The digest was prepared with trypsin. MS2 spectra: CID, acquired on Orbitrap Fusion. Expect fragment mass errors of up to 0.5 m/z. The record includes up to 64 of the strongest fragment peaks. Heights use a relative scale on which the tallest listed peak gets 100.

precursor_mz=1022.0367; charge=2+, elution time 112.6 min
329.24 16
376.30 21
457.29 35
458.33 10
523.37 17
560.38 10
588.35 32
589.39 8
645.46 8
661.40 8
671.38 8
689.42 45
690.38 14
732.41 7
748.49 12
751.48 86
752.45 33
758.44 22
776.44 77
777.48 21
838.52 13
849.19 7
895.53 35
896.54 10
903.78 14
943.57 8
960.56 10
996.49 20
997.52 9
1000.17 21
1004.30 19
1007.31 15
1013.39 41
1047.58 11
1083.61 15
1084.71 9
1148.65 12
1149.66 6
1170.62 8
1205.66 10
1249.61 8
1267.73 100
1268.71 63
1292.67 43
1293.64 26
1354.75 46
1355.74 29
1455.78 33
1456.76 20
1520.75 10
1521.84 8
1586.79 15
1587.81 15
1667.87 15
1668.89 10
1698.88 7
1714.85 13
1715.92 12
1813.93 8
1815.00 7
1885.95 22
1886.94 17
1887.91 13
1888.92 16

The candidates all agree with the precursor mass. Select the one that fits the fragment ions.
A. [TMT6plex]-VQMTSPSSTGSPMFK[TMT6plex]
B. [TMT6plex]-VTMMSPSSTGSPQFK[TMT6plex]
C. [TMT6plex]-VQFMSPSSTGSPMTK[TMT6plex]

Choice A ([TMT6plex]-VQMTSPSSTGSPMFK[TMT6plex]). Count the b and y ions that match: 25 for A, 7 for B and 7 for C.

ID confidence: secure
Fragment ions: 329.24 [b1] | 376.30 [y1] | 457.29 [b2] | 458.33 [b2 iso1] | 523.37 [y2] | 560.38 [a3] | 588.35 [b3] | 589.39 [b3 iso1] | 661.40 [a4] | 671.38 [b4-H2O] | 689.42 [b4] | 690.38 [b4 iso1] | 748.49 [a5] | 751.48 [y4] | 752.45 [y4 iso1] | 758.44 [b5-H2O] | 776.44 [b5] | 777.48 [b5 iso1] | 838.52 [y5] | 849.19 [y14-H2O++] | 895.53 [y6] | 896.54 [y6 iso1] | 943.57 [b7-NH3] | 960.56 [b7] | 996.49 [y7] | 997.52 [y7 iso1] | 1013.39 [precursor-H2O++] | 1047.58 [b8] | 1083.61 [y8] | 1084.71 [y8 iso1] | 1148.65 [b9] | 1149.66 [b9 iso1] | 1170.62 [y9] | 1205.66 [b10] | 1249.61 [y10-H2O] | 1267.73 [y10] | 1268.71 [y10 iso1] | 1292.67 [b11] | 1293.64 [b11 iso1] | 1354.75 [y11] | 1355.74 [y11 iso1] | 1455.78 [y12] | 1456.76 [y12 iso1] | 1520.75 [b13] | 1521.84 [b13 iso1] | 1586.79 [y13] | 1587.81 [y13 iso1] | 1667.87 [b14] | 1668.89 [b14 iso1] | 1714.85 [y14] | 1715.92 [y14 iso1]